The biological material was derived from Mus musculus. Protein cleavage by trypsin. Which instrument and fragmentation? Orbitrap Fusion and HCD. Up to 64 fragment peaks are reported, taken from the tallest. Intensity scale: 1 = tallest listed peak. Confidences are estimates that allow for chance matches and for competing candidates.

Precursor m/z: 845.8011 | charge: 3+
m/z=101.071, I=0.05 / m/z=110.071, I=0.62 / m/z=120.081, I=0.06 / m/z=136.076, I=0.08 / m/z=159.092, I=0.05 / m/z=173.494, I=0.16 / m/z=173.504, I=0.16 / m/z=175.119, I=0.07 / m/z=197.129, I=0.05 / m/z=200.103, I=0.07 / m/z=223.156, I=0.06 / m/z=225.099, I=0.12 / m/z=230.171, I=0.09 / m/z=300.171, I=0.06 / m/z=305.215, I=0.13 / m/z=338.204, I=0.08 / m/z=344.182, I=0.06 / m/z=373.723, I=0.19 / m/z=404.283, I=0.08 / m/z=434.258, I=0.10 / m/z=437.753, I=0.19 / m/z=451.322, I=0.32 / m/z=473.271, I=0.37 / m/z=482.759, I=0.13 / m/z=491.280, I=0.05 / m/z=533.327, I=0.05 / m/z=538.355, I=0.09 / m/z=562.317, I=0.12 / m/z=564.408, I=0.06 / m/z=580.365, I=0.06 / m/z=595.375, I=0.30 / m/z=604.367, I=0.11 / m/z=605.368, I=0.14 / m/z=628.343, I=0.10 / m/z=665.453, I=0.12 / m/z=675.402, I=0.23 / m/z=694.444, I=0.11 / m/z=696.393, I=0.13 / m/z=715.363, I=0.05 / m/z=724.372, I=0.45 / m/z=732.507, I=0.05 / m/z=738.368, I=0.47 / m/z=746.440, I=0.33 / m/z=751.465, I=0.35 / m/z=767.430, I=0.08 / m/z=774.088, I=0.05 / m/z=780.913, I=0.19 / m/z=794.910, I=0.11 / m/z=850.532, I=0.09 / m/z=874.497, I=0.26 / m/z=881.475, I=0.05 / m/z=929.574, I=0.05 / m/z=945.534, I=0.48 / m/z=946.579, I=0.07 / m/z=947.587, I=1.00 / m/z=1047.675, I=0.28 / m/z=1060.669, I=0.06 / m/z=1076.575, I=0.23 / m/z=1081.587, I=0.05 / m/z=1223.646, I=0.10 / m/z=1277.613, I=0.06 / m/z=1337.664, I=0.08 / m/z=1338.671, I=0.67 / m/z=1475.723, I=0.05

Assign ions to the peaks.
947.587 is y7 | 1338.671 is b9 | 110.071 is immonium H | 945.534 is b6 | 738.368 is b10++ | 751.465 is y5 | 746.440 is b4 | 451.322 is y1 | 595.375 is y3 | 874.497 is b5 | 1076.575 is b7 | 675.402 is b3 | 305.215 is whole tag | 562.317 is b2 | 694.444 is y4 | 794.910 is b11++ | 434.258 is b1 | 1223.646 is b8 | 850.532 is y6 | 538.355 is y2 | 200.103 is internal AQ | 120.081 is immonium F | 1060.669 is y8 | 197.129 is internal PV | 101.071 is immonium Q | 1475.723 is b10 | 929.574 is y7-H2O

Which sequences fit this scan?
[TMTpro]-EQLAQAMFDHIPVGVGSK[TMTpro]
Estimated probability: 99%
Could also be: n/a

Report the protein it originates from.
RNA-splicing ligase RtcB homolog (Rtcb, Q99LF4), residues 141 to 158.